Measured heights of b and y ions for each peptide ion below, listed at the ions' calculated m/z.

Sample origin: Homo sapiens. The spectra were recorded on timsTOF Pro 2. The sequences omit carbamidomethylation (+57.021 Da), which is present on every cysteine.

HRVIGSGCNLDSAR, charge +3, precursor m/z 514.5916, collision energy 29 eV
253.664 <6> <b4++>,
281.153 <2> <y5++>,
282.174 <5> <b5++>,
294.167 <12> <b2+>,
325.690 <18> <b6++>,
333.188 <80> <y3+>,
354.201 <8> <b7++>,
393.236 <11> <b3+>,
434.216 <26> <b8++>,
448.215 <100> <y4+>,
490.217 <3> <y9++>,
491.238 <18> <b9++>,
506.320 <23> <b4+>,
547.780 <6> <b10++>,
561.299 <52> <y5+>,
563.341 <22> <b5+>,
575.269 <7> <y11++>,
605.293 <5> <b11++>,
650.373 <19> <b6+>,
675.342 <61> <y6+>,
684.328 <8> <b13++>,
702.854 <6> <y13++>,
707.395 <50> <b7+>,
835.373 <10> <y7+>,
867.425 <4> <b8+>,
892.394 <13> <y8+>,
979.426 <2> <y9+>,
981.468 <11> <b9+>,
1036.448 <7> <y10+>,
1149.532 <4> <y11+>,
1248.600 <3> <y12+>

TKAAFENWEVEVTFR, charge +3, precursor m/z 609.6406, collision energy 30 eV
423.235 <71> <y3+>,
522.303 <15> <y4+>,
750.414 <100> <y6+>,
762.378 <12> <b7+>,
879.457 <61> <y7+>

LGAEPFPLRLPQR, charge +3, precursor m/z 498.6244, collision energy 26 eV
400.230 <21> <y3+>,
440.280 <35> <y7++>,
513.314 <11> <y4+>,
513.814 <41> <y8++>,
562.340 <100> <y9++>,
626.862 <53> <y10++>,
662.380 <60> <y11++>,
690.891 <73> <y12++>

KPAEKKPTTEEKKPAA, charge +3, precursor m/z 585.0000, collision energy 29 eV
258.145 <39> <y3+>,
386.240 <80> <y4+>,
426.235 <26> <b4+>,
440.766 <52> <b8++>,
514.335 <47> <y5+>,
536.288 <12> <y10++>,
554.330 <97> <b5+>,
555.811 <61> <b10++>,
600.335 <24> <y11++>,
620.333 <22> <b11++>,
643.377 <11> <y6+>,
664.383 <100> <y12++>,
682.425 <75> <b6+>,
684.380 <12> <b12++>,
748.428 <45> <b13++>,
764.422 <33> <y14++>,
812.949 <55> <y15++>,
873.468 <27> <y8+>,
1071.568 <31> <y10+>,
1239.658 <12> <b11+>,
1367.753 <39> <b12+>

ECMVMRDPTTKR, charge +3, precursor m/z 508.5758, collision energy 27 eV
290.081 <71> <b2+>,
301.685 <60> <y5++>,
404.262 <15> <y3+>,
421.121 <72> <b3+>,
502.769 <94> <y8++>,
505.309 <50> <y4+>,
552.303 <100> <y9++>,
602.362 <59> <y5+>,
617.823 <88> <y10++>,
717.389 <54> <y6+>,
922.358 <46> <b7+>

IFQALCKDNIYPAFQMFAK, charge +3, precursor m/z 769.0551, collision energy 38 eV
365.218 <22> <y3+>,
386.197 <10> <y6++>,
389.218 <84> <b3+>,
431.236 <100> <b7++>,
460.255 <83> <b4+>,
470.241 <47> <y8++>,
496.259 <22> <y4+>,
573.340 <21> <b5+>,
602.313 <24> <b10++>,
624.317 <24> <y5+>,
683.845 <66> <b11++>,
733.370 <32> <b6+>,
771.386 <27> <y6+>,
842.423 <45> <y7+>,
923.455 <15> <y15++>,
939.476 <63> <y8+>,
958.974 <48> <y16++>,
976.492 <21> <b8+>,
1090.535 <50> <b9+>,
1102.539 <35> <y9+>,
1203.619 <11> <b10+>,
1215.623 <31> <y10+>,
1366.682 <19> <b11+>

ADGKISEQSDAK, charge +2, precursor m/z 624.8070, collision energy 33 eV
372.188 <83> <b4+>,
420.209 <100> <y4+>,
485.272 <100> <b5+>,
548.267 <48> <y5+>,
572.304 <18> <b6+>,
677.310 <34> <y6+>,
764.342 <32> <y7+>,
877.426 <68> <y8+>,
1031.464 <68> <b10+>,
1062.543 <31> <y10+>,
1102.501 <32> <b11+>

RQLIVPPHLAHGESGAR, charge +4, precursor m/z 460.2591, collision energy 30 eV
285.167 <34> <b2+>,
303.178 <12> <y3+>,
354.232 <26> <b6++>,
357.170 <42> <y7++>,
390.210 <41> <y4+>,
392.688 <8> <y8++>,
398.251 <56> <b3+>,
471.288 <30> <b8++>,
511.335 <60> <b4+>,
517.760 <28> <y10++>,
519.252 <17> <y5+>,
566.286 <37> <y11++>,
576.274 <100> <y6+>,
610.404 <73> <b5+>,
614.813 <23> <y12++>,
713.333 <53> <y7+>,
784.370 <6> <y8+>,
897.454 <37> <y9+>,
941.568 <15> <b8+>,
1034.513 <16> <y10+>,
1228.618 <13> <y12+>